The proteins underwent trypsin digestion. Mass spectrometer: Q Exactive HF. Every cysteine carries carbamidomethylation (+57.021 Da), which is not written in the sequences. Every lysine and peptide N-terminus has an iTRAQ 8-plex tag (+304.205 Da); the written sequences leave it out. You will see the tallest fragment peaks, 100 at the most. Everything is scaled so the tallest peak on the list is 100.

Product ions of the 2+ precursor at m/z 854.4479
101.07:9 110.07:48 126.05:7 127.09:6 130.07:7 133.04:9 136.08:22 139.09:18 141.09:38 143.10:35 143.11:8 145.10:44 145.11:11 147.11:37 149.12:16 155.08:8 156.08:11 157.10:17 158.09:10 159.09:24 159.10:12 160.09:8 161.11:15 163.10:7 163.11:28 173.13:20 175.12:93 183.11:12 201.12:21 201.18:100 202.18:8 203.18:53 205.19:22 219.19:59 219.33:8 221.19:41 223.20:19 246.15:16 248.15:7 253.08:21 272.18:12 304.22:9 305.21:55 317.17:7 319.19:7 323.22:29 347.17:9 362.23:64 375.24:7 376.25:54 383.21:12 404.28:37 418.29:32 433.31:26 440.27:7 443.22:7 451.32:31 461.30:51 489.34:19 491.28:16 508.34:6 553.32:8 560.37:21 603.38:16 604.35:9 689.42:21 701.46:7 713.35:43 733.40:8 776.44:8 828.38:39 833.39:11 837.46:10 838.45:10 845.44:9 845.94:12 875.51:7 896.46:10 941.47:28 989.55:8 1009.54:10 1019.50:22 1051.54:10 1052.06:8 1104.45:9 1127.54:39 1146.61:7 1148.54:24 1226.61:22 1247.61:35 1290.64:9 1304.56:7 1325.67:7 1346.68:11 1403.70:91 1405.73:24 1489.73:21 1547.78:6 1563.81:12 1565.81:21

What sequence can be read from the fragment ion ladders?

With a charge of 2+, the precursor at m/z 854.4479 amounts to 1706.881 Da as a neutral molecule.

Beginning at water plus a proton (19.018), read the y ions from the C-terminus:
y1 175.12: +156.10 = R
y3 347.17: +172.05 = a mass that would fit D + G
y(n) 833.39: +486.22 = an unassigned stretch
y(n) 1019.50: +186.11 = a mass that would fit S + V
y(n) 1148.54: +129.04 = E
y(n) 1247.61: +99.07 = V
y(n) 1346.68: +99.07 = V
Subtract the last y ion from the whole peptide (MH+): 361.21 = G with the terminal +304.21

b-ion ladder, read starting at the N-terminus, from a single proton (1.007):
b1 362.23: +361.22 = G with the terminal +304.21
b2 461.30: +99.07 = V
b3 560.37: +99.07 = V
b4 689.42: +129.05 = E
b5 776.44: +87.02 = S
b6 875.51: +99.07 = V
b7 989.55: +114.04 = N

Given the precursor mass, the b ion at 989.55 and the y ion at 347.17 break bonds that are 372.18 apart: perhaps W + W

What the steps support is GVVESVN{372.18}{172.05}R; they leave the rest open.

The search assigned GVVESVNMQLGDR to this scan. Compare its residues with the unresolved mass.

372.18 = MQL (calculated 372.183)
172.05 = GD (calculated 172.048)
The whole peptide comes to 1706.893 Da, against 1706.881 measured.

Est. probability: 99%
Ions assigned:
- imm(Q), 101.07
- y1-NH3, 158.09
- y1, 175.12
- y3, 347.17
- b1, 362.23
- a2, 433.31
- y4-NH3, 443.22
- b2, 461.30
- b3, 560.37
- b4, 689.42
- b5, 776.44
- y7, 833.39
- parent-H2O^2, 845.44
- parent-NH3^2, 845.94
- b6, 875.51
- b7, 989.55
- y9, 1019.50
- y10, 1148.54
- y11, 1247.61
- y12, 1346.68